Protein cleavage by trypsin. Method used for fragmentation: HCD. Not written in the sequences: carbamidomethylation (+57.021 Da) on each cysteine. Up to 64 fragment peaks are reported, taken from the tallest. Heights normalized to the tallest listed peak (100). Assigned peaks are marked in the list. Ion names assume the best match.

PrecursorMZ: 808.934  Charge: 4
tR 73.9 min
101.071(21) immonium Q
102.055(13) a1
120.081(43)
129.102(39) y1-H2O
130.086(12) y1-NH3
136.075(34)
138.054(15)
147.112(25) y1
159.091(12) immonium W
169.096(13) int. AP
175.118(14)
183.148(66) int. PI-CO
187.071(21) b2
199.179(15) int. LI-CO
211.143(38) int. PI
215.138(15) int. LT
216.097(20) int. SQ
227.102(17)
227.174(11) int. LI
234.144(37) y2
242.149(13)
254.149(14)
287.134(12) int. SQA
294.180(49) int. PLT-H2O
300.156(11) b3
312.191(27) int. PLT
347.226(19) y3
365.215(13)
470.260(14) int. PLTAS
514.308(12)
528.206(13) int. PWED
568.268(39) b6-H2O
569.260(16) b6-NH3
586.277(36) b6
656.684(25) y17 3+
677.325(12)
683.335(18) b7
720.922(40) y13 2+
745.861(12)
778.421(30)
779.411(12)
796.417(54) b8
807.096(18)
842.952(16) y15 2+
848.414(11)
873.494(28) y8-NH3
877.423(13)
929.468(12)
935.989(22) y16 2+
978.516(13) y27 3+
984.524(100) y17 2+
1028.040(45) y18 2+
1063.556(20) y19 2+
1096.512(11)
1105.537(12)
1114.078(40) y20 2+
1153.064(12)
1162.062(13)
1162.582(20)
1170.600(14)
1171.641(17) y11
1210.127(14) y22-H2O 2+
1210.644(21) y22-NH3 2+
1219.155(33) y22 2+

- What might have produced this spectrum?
  EGISQAPIPLTASPWEDLRPSPLSETLISK - confident

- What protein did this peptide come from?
  Golgi-associated RAB2 interactor protein 5B (GARIN5B, Q8N5Q1), residues 810 to 839.

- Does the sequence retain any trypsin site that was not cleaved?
  There are none.

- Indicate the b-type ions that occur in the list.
  b2, b3, b6, b7 and b8.

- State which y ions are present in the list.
  y1, y2, y3, y11, y13, y15, y16, y17, y18, y19, y20, y22 and y27.